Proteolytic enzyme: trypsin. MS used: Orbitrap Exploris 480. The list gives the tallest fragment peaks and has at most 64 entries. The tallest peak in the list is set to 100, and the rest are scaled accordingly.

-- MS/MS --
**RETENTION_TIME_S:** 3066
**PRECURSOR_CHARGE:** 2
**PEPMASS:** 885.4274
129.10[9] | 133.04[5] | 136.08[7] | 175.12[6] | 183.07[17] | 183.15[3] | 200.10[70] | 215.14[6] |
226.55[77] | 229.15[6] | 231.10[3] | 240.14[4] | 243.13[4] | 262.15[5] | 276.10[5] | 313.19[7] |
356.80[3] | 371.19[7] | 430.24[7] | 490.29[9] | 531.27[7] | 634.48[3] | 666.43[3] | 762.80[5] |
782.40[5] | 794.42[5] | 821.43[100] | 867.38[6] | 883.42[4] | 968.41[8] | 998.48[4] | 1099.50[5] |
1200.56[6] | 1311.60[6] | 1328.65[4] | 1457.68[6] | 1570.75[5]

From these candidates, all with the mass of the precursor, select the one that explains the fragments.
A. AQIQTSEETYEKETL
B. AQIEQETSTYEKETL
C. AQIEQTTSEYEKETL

C, sequence AQIEQTTSEYEKETL.

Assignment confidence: 99%
Ions assigned:
immonium Y: 136.08
b2-NH3+: 183.07
b2+: 200.10
y2-H2O+: 215.14
b3+: 313.19
internal QIE: 371.19
y4+: 490.29
y6+: 782.40
y8+: 998.48
y9+: 1099.50
y10+: 1200.56
y11-NH3+: 1311.60
y12+: 1457.68
y13+: 1570.75